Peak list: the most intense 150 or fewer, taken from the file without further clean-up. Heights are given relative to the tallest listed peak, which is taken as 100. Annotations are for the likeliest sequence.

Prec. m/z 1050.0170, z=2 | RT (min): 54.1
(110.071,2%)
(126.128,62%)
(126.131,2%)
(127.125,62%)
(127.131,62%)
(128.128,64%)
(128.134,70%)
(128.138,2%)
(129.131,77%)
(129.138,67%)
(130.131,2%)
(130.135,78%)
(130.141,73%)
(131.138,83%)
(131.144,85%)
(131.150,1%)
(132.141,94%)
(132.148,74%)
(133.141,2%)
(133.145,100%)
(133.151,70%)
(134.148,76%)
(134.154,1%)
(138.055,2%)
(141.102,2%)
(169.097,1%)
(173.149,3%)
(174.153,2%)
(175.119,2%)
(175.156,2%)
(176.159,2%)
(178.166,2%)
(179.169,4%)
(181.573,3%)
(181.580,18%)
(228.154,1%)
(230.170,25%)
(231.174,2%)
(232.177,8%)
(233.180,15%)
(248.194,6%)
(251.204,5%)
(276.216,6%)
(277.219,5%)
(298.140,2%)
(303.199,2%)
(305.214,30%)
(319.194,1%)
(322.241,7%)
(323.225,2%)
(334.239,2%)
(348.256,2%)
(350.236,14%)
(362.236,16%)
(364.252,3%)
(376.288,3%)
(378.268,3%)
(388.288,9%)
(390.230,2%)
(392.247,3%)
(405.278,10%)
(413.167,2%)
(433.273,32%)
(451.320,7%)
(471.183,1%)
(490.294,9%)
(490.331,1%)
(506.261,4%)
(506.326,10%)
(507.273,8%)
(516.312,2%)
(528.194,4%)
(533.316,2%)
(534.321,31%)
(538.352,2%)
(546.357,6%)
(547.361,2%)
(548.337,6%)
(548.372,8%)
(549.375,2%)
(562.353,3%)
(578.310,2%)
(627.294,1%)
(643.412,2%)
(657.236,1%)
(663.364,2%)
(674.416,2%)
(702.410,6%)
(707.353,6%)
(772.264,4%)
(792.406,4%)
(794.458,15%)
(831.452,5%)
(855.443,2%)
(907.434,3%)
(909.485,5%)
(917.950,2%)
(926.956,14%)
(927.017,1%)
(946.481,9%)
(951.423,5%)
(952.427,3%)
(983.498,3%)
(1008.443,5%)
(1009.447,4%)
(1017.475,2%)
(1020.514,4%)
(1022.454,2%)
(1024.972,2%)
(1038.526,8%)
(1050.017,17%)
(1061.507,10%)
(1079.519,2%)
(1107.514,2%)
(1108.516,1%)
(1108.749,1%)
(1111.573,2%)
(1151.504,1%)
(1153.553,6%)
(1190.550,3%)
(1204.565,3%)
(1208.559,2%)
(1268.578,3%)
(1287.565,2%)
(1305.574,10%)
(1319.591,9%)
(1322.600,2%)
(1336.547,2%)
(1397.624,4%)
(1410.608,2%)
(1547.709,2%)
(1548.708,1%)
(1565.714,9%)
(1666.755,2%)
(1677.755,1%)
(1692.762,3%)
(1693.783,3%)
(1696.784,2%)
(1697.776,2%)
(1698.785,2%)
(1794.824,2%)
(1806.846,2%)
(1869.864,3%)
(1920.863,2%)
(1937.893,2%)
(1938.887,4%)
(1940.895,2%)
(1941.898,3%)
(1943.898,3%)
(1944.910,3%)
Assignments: 794.458 -> y(4) | 909.485 -> y(5) +D | 1038.526 -> y(6) +E | 1153.553 -> y(7) +D | 1268.578 -> y(8) +D | 1397.624 -> y(9) +E | 1565.714 -> y(11) +PA | 1666.755 -> y(12) +T | 362.236 -> b(1) +[TMTpro]-G | 433.273 -> b(2) +A | 534.321 -> b(3) +T | 702.410 -> b(5) +PA | 831.452 -> b(6) +E | 946.481 -> b(7) +D | 1061.507 -> b(8) +D | 1190.550 -> b(9) +E | 1305.574 -> b(10) +D | 926.956 -> b(12)++ +K[TMTpro]D | 983.498 -> b(13)++ +I | 1020.514 -> y(6)-H2O | 1547.709 -> y(11)-H2O | 516.312 -> b(3)-H2O | 1287.565 -> b(10)-H2O | 917.950 -> b(12)-H2O++ | 334.239 -> a(1) | 405.278 -> a(2) | 506.326 -> a(3) | 674.416 -> a(5) | 1050.017 -> precursor++ | 141.102 -> int PA-CO | 169.097 -> int PA | 298.140 -> int PAE | 413.167 -> int PAED | 528.194 -> int PAEDD | 548.337 -> int DK[TMTpro] | 657.236 -> int PAEDDE | 663.364 -> int DK[TMTpro]D | 792.406 -> int DEDK[TMTpro] | 305.214 -> whole tag | 126.128 -> reporter | 126.131 -> reporter | 127.125 -> reporter | 127.131 -> reporter | 128.128 -> reporter | 128.134 -> reporter | 128.138 -> reporter | 129.131 -> reporter | 129.138 -> reporter | 130.131 -> reporter | 130.135 -> reporter | 130.141 -> reporter | 131.138 -> reporter | 131.144 -> reporter | 131.150 -> reporter | 132.141 -> reporter | 132.148 -> reporter | 133.141 -> reporter | 133.145 -> reporter | 133.151 -> reporter | 134.148 -> reporter | 134.154 -> reporter | 1548.708 -> y(11)-H2O M+1
Best hit: [TMTpro]-GATPAEDDEDK[TMTpro]DID
Confidence: 99%
Alternatives: -
Cleavages seen: 11 of 13 | Organism: Mus musculus | Observed mass: 2098.019 Da | Order taken from the database: P4-A5, K11-D12

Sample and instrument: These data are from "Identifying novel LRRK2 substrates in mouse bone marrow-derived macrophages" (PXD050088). Biological source: Mus musculus. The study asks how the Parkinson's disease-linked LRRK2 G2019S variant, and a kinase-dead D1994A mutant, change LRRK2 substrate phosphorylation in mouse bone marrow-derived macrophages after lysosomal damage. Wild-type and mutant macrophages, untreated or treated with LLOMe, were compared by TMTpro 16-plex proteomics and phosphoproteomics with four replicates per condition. The sample: material: bone marrow-derived macrophages. Peptides were generated by digestion with trypsin. Data were collected with HCD fragmentation on Orbitrap Eclipse.